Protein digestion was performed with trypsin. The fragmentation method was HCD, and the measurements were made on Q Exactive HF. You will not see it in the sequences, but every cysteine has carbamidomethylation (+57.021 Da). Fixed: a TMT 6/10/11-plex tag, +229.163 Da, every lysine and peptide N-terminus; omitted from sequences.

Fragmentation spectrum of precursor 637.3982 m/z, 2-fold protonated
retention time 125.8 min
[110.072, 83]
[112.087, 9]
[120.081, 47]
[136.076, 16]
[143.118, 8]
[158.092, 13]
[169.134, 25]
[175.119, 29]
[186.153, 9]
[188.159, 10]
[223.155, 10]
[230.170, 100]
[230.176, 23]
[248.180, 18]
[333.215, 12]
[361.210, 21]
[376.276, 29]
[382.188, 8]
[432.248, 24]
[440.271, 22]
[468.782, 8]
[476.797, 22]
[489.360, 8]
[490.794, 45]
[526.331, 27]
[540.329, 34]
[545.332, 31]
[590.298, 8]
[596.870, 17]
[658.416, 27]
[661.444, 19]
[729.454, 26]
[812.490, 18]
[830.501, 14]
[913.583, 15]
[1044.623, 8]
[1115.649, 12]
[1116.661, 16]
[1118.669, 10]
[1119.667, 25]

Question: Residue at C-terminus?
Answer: Arginine, i.e. R.

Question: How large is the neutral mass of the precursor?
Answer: 1272.782 Da, the result of (m/z minus 1.00728) times 2.

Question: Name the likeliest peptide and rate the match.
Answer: MALLATVLGR [0.99]

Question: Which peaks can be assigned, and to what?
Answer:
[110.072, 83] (none)
[112.087, 9] (immonium R-NH3)
[120.081, 47] (none)
[136.076, 16] (none)
[143.118, 8] (none)
[158.092, 13] (y1-NH3)
[169.134, 25] (none)
[175.119, 29] (y1)
[186.153, 9] (none)
[188.159, 10] (none)
[223.155, 10] (none)
[230.170, 100] (cleaved tag)
[230.176, 23] (none)
[248.180, 18] (none)
[333.215, 12] (a1)
[361.210, 21] (b1)
[376.276, 29] (none)
[382.188, 8] (none)
[432.248, 24] (b2)
[440.271, 22] (none)
[468.782, 8] (none)
[476.797, 22] (none)
[489.360, 8] (none)
[490.794, 45] (none)
[526.331, 27] (none)
[540.329, 34] (none)
[545.332, 31] (b3)
[590.298, 8] (none)
[596.870, 17] (none)
[658.416, 27] (b4)
[661.444, 19] (none)
[729.454, 26] (b5)
[812.490, 18] (b6-H2O)
[830.501, 14] (b6)
[913.583, 15] (y9)
[1044.623, 8] (none)
[1115.649, 12] (none)
[1116.661, 16] (none)
[1118.669, 10] (none)
[1119.667, 25] (none)

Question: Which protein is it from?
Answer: Multifunctional protein CAD (CAD, P27708), residues 2215 to 2224.